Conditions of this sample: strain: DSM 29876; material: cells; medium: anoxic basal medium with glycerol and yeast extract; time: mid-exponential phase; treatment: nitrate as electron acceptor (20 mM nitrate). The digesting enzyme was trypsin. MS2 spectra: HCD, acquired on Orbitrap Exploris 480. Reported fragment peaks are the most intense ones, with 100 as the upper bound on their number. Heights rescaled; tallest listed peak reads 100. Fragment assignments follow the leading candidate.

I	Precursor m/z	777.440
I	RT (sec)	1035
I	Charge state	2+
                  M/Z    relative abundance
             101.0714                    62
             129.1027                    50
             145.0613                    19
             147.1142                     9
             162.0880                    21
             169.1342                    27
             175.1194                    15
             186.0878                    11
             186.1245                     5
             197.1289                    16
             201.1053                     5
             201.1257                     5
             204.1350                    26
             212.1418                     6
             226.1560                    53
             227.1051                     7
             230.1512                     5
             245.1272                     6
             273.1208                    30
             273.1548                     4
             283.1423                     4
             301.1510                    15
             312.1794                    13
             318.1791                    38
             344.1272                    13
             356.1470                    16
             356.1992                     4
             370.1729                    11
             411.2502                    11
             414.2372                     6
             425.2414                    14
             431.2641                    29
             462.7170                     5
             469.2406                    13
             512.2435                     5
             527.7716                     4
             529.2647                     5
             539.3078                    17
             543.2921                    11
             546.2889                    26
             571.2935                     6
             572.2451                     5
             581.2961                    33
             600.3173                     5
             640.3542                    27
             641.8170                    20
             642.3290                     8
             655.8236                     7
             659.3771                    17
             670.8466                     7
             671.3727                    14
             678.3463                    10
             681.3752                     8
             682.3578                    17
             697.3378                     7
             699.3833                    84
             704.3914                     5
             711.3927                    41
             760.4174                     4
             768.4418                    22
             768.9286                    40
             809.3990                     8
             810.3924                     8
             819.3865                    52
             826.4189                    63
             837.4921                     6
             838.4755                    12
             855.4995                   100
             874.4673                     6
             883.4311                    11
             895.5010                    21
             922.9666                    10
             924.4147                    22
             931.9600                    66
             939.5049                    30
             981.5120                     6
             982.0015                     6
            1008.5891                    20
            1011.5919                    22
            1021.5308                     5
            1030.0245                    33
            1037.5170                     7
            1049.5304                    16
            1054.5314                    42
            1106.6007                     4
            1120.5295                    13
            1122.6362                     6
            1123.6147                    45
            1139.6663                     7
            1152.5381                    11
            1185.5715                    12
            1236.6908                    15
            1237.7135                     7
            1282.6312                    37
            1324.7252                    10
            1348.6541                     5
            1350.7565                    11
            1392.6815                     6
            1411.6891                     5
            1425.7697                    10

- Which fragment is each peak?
  147.1142 y1, 204.1350 y2, 318.1791 y3, 431.2641 y4, 546.2889 y5, 659.3771 y6, 855.4995 y8, 1011.5919 y10, 1139.6663 y11, 1324.7252 y13, 1425.7697 y14, 230.1512 b2, 543.2921 b5, 600.3173 b6, 699.3833 b7, 895.5010 b9, 1008.5891 b10, 1123.6147 b11, 1236.6908 b12, 1350.7565 b13, 704.3914 b14^2, 129.1027 y1-H2O, 186.1245 y2-H2O, 301.1510 y3-NH3, 414.2372 y4-NH3, 529.2647 y5-NH3, 837.4921 y8-H2O, 838.4755 y8-NH3, 1122.6362 y11-NH3, 212.1418 b2-H2O, 681.3752 b7-H2O, 682.3578 b7-NH3, 1106.6007 b11-NH3, 768.4418 precursor-H2O^2, 768.9286 precursor-NH3^2, 425.2414 internal PVID, 101.0714 immonium Q

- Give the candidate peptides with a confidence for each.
  KTGQQGVPVIDINGK (very strong)
Another precursor seems to contribute: SGQPVPKPEEPMDLDATQVHR, charge 3, m/z 777.72; its peaks: 145.0613 b2, 175.1194 y1, 273.1208 b3, 312.1794 y2, 370.1729 b4, 411.2502 y3, 469.2406 b5, 539.3078 y4, 640.3542 y5, 711.3927 y6, 826.4189 y7, 939.5049 y8, 1049.5304 b10, 1054.5314 y9, 1185.5715 y10, 1282.6312 y11